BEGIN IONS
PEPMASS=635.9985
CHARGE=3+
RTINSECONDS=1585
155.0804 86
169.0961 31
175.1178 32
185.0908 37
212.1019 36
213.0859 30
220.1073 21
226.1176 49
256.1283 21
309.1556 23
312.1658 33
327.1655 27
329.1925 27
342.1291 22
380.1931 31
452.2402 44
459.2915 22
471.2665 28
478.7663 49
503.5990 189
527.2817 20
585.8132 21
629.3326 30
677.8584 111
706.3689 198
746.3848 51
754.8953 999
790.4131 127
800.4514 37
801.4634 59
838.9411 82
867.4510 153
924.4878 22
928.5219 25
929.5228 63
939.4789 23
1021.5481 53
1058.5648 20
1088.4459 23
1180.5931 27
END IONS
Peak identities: {"175.12": "y1 +R", "329.19": "y3 +PG", "471.27": "y5 +AA", "478.77": "y9^2", "585.81": "y11^2 +VD", "629.33": "y12^2 +S", "677.86": "y13^2 +P", "706.37": "y14^2 +G", "754.90": "y15^2 +P", "790.41": "y16^2 +A", "838.94": "y17^2 +P", "867.45": "y18^2 +G", "327.17": "b4", "312.17": "y3-NH3", "527.28": "y10-H2O^2", "746.38": "y15-NH3^2", "155.08": "b2-H2O", "212.10": "b3-H2O", "309.16": "b4-H2O", "380.19": "b5-H2O", "169.10": "int PA", "185.09": "int PS", "226.12": "int GPA", "256.13": "int TGP"}
Ranking:
1) ATGPAPGPSVDRETVAAPGR, very strong
Mods: none
Elemental formula: C80H132N26O28
Calculated mass: 1904.9704 Da
Precursor mass error: +1.7 ppm
Bond coverage: 12 of 19
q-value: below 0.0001
Source protein: Microtubule-associated protein 6 (Map6, Q7TSJ2)
Location: 78-97
Neutral mass: 1904.974 Da
Residues whose order the peaks leave open: A1-T2, V10-D11, R12-V15, P18-G19

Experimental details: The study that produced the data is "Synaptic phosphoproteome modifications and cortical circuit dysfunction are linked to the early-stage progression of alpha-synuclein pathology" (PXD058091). The sample was sourced from Mus musculus. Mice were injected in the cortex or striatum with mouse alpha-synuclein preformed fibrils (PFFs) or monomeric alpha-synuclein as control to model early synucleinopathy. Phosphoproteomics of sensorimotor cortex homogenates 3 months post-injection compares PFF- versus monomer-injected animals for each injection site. Conditions of this sample: strain: C57; material: sensorimotor cortex homogenate; treatment: alpha-synuclein preformed fibrils; time: 3 months post-injection; extract: phosphopeptide enrichment (PolyMAC). The proteins underwent trypsin digestion. For these measurements the instrument was Orbitrap Fusion Lumos and fragmentation was done by HCD.